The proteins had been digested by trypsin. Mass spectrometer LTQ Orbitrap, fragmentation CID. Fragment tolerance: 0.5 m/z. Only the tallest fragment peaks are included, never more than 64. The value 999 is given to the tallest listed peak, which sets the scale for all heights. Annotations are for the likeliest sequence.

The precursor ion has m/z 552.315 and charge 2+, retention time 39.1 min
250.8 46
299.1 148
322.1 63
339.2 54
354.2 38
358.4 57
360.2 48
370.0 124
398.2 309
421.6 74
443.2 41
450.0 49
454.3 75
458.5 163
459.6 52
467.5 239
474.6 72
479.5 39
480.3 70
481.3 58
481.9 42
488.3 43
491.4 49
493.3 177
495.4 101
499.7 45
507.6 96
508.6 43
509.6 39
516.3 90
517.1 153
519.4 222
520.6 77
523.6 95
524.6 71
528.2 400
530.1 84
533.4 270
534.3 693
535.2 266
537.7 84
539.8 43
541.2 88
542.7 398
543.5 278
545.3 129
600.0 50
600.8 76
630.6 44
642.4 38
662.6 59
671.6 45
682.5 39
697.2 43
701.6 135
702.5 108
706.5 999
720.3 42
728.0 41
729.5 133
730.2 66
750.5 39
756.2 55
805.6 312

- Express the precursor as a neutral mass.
  Take the m/z, subtract 1.00728, multiply what remains by 2, and you get 1102.615 Da.

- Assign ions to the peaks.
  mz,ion
299.1,b3
398.2,b4
467.5,y8(2+)
528.2,b5-17
545.3,b5
642.4,b6
706.5,y6
729.5,b7
805.6,y7

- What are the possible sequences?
  IGQVFPSTVR (99%)

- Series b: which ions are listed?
  b3, b4, b5, b6 and b7.